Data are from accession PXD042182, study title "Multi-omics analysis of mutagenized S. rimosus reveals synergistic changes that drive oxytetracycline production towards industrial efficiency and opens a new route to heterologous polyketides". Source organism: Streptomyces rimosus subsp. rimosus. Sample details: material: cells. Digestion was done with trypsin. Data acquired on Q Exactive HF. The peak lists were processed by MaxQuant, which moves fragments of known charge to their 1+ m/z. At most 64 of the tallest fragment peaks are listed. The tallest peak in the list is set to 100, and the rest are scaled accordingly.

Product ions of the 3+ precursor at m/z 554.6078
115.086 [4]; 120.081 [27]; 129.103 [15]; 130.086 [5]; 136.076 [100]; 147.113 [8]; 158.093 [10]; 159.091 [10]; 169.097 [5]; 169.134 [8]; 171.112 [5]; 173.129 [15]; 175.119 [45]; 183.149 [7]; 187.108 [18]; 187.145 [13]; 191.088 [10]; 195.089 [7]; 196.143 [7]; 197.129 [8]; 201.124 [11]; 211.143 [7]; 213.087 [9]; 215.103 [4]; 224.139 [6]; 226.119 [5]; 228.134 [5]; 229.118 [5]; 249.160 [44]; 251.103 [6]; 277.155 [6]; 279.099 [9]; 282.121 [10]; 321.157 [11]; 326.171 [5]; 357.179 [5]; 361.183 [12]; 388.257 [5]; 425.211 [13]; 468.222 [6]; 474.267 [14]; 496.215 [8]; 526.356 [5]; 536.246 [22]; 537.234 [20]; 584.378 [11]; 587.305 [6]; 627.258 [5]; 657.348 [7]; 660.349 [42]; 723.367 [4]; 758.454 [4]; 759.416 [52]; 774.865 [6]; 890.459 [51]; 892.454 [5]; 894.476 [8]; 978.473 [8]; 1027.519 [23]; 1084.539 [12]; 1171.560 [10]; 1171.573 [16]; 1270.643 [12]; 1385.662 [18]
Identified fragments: 175.12 y1 +R | 361.18 y3 +GE | 474.27 y4 +I | 660.35 y5 +W | 759.42 y6 +V | 890.46 y7 +M | 1027.52 y8 +H | 1084.54 y9 +G | 1171.57 y10 +S | 1270.64 y11 +V | 1385.66 y12 +D | 774.87 y13(2+) +Y | 277.16 b2 +LY | 158.09 y1-17 | 249.16 a2 | 169.10 internal VS-18 | 171.11 internal IG | 187.11 internal VS | 195.09 internal GH | 215.10 internal DV | 251.10 internal YD-28 | 279.10 internal YD | 282.12 internal SGH | 136.08 imm. Y | 159.09 imm. W
Sequence: LYDVSGHMVWIGER
Certainty: 99%
Mods: none
Chemical formula: C75H112N20O21S
Calculated mass: 1660.8032 Da
Error: -1.0 ppm
Explained intensity: 61%
Backbone bonds with an ion: 12 of 13
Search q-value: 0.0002
Protein: Phospho-2-dehydro-3-deoxyheptonate aldolase (aroH2, A0ABY3Z8L0)
Location: 257-270
Taxon: Streptomyces rimosus
Order taken from the database: G12-E13